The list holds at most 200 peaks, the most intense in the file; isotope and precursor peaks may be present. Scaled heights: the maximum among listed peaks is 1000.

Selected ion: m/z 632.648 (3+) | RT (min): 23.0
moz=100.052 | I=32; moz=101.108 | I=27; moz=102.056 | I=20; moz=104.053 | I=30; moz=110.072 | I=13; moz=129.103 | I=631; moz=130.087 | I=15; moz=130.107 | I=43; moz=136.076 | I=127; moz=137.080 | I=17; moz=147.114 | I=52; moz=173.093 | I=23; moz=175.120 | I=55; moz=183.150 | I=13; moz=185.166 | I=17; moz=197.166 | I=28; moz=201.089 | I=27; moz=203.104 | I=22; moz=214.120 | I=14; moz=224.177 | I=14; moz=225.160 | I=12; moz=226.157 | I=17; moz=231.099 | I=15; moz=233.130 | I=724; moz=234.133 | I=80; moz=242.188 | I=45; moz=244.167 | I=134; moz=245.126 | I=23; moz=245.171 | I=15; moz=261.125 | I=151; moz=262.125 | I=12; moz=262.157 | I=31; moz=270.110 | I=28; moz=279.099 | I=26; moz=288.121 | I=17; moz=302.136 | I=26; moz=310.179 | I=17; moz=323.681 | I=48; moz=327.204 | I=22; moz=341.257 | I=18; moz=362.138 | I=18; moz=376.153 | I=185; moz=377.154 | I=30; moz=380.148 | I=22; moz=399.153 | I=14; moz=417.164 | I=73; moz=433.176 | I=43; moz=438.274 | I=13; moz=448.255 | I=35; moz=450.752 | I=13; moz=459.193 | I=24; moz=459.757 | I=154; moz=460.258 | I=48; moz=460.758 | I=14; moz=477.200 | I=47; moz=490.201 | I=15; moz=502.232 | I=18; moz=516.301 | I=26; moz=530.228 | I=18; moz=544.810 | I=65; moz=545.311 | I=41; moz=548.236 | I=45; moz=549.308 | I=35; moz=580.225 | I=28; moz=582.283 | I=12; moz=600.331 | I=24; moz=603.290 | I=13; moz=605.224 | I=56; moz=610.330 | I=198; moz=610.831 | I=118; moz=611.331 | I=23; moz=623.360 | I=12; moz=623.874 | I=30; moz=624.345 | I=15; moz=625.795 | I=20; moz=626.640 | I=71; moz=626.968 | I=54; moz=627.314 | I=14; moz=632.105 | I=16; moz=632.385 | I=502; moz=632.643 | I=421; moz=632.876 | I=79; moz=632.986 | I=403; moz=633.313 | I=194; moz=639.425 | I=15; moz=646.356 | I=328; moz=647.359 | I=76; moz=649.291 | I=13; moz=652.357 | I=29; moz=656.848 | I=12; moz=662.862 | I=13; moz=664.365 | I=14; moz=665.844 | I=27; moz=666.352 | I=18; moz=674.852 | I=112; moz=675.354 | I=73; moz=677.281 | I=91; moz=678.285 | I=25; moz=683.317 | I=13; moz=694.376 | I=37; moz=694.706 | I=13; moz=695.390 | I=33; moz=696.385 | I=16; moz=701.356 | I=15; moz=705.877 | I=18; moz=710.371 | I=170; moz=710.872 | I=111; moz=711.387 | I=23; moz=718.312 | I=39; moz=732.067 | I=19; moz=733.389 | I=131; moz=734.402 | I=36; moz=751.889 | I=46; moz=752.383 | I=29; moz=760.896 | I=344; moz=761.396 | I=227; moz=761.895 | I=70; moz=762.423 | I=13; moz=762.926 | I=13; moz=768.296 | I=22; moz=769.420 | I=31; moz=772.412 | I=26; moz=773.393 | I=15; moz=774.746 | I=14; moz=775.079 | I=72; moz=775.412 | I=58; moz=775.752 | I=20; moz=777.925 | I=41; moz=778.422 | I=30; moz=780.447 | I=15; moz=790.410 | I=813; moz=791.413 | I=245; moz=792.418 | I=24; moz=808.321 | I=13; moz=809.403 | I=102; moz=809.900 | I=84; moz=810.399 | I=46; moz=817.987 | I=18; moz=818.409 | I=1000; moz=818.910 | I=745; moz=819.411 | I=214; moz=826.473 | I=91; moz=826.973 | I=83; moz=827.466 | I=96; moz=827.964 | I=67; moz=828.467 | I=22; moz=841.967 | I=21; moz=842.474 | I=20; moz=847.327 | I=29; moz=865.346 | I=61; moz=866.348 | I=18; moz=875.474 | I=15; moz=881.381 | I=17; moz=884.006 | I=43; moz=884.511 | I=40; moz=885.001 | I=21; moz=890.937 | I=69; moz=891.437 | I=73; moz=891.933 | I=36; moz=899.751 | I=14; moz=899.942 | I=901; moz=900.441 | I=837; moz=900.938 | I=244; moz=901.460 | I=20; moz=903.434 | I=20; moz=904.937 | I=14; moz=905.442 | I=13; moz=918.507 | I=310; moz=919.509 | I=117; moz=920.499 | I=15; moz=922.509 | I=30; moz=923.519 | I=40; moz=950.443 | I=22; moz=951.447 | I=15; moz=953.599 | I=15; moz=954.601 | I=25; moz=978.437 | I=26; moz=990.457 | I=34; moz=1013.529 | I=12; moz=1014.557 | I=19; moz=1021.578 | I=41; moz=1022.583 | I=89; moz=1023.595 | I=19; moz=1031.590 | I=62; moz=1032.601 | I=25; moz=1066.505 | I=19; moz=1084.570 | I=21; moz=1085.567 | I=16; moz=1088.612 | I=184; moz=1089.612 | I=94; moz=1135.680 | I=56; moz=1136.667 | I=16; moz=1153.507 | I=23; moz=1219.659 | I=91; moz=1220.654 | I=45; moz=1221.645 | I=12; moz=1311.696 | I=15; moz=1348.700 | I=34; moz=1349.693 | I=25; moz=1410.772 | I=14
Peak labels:
y1 175.120
y4 448.255
y5 549.308
y6 646.356
y6^2 323.681
y7 733.389
y8 790.410
y9 918.507
y9^2 459.757
y10 1031.590
y10^2 516.301
y11 1088.612
y11^2 544.810
y12 1219.659
y12^2 610.330
y13 1348.700
y13^2 674.852
y14^2 710.371
y15^2 760.896
y16^2 818.409
y17^2 899.942
b2 261.125
b3 376.153
b4 477.200
b5 548.236
b6 677.281
b7 808.321
b8 865.346
b9 978.437
b11^2 582.283
b12^2 625.795
y2-NH3 245.126
y9-H2O^2 450.752
y10-NH3 1014.557
y13-H2O^2 665.844
y15-H2O^2 751.889
y16-H2O^2 809.403
y17-H2O^2 890.937
b4-H2O 459.193
b5-H2O 530.228
b8-H2O 847.327
a2 233.130
a6 649.291
p-H2O^3 626.640
p^3 632.643
internal TA 173.093
internal AE 201.089
internal LK 242.188
internal DTA-H2O 270.110
internal YD 279.099
internal DTA 288.121
internal TAE 302.136
internal YDT-H2O 362.138
internal YDT 380.148
internal DTAE 417.164
internal TAEM 433.176
Imm-K 101.108
Imm-E 102.056
Imm-M 104.053
Imm-Y 136.076
Imm-Y isotope 137.080
a2 isotope 234.133
b3 isotope 377.154
y9^2 isotope 460.258
y9^2 2nd isotope 460.758
y11^2 isotope 545.311
y12^2 isotope 610.831
y12^2 2nd isotope 611.331
p-H2O^3 isotope 626.968
y6 isotope 647.359
y13-H2O^2 isotope 666.352
y13^2 isotope 675.354
b6 isotope 678.285
y14^2 isotope 710.872
y15^2 isotope 761.396
y15^2 2nd isotope 761.895
y8 isotope 791.413
y8 2nd isotope 792.418
y16-H2O^2 isotope 809.900
y16-H2O^2 2nd isotope 810.399
y16^2 isotope 818.910
y16^2 2nd isotope 819.411
b8 isotope 866.348
y17-H2O^2 isotope 891.437
y17-H2O^2 2nd isotope 891.933
y17^2 isotope 900.441
y17^2 2nd isotope 900.938
y9 isotope 919.509
y10 isotope 1032.601
y11 isotope 1089.612
y12 isotope 1220.654
y13 isotope 1349.693
Proposed peptide: PYDTAEMGLKGSPTSVSR
Match confidence: very strong
Chemical formula: C80H130N22O29S | Calculated mass: 1894.9095 Da | Source protein: Electron transfer flavoprotein small subunit (DEACI_2541, A0A8S0WZA0) | Location: 213-230 | Species: Acididesulfobacillus acetoxydans | Precursor neutral mass: 1894.922 Da | Cleavage: one end was not made by the enzyme | Order not fixed by the main ion series: S15-S17

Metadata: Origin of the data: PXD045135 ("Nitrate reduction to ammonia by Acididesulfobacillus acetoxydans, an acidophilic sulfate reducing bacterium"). The sample originates from Acididesulfobacillus acetoxydans. Peptides were produced with trypsin as the protease. The instrument in this experiment was Orbitrap Exploris 480; ions were fragmented by HCD.